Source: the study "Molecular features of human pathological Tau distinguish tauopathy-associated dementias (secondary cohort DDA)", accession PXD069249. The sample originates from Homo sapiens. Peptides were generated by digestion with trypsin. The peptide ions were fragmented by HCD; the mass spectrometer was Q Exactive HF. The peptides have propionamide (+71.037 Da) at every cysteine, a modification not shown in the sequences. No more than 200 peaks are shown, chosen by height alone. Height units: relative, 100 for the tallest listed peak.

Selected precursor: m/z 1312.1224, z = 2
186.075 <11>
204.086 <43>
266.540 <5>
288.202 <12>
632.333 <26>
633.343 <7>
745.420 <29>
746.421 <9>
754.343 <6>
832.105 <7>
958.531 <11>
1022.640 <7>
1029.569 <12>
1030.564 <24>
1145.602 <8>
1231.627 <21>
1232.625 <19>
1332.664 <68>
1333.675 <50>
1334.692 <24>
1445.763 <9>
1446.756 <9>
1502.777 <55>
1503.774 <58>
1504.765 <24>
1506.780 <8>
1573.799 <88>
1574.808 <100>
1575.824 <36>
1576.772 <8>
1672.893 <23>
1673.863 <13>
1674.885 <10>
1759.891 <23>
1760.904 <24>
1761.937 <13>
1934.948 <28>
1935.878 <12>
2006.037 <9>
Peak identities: y2 +LR (288.202), y5 +TNE (632.333), y6 +L (745.420), y8 +NV (958.531), y9 +A (1029.569), y11 +SD (1231.627), y12 +T (1332.664), y13 +I (1445.763), y14 +G (1502.777), y15 +A (1573.799), y16 +V (1672.893), y17 +S (1759.891), y6+i (746.421), y11+i (1232.625), y12+i (1333.675), y13+i (1446.756), y14+i (1503.774), y14+2i (1504.765), y15+i (1574.808), y15+2i (1575.824), y17+i (1760.904)
Proposed sequence: LNEDM[Oxidation]ACSVAGITSDANVLTNELR, secure
Chemical formula: C106H179N31O42S2; Backbone bonds with an ion: 12 of 23; From protein: Proteasome subunit alpha type-4 (PSMA4, P25789); Species: Homo sapiens